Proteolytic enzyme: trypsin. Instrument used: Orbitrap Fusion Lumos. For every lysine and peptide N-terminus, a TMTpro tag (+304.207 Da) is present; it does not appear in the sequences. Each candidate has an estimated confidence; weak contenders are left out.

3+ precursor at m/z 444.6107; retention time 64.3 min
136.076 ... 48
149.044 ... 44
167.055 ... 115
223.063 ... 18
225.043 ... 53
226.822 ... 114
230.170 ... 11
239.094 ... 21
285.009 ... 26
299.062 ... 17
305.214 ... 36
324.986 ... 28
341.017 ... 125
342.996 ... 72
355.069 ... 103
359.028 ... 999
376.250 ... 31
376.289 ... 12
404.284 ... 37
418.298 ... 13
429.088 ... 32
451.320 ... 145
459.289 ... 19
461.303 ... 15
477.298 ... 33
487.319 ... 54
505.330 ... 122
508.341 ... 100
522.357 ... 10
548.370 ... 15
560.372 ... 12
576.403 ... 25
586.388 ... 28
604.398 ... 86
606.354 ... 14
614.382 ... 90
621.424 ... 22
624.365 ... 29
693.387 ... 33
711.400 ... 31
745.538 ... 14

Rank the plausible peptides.
1. ATFSLGK - very high, 99%

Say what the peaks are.
* 451.320 = y(1)
* 508.341 = y(2)
* 604.398 = y(3)-NH3
* 305.214 = intact tag
* 477.298 = b(2)
* 693.387 = b(4)-H2O
* 711.400 = b(4)
* 376.250 = b(1)
* 624.365 = b(3)
* 621.424 = y(3)
* 459.289 = b(2)-H2O
* 606.354 = b(3)-H2O

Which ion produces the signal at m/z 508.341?
m/z 508.341 is identified as y(2), representing the last 2 residues (GK), charge 1+.

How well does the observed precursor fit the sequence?
Against the calculated m/z of 444.6108, the error is -0.2 ppm.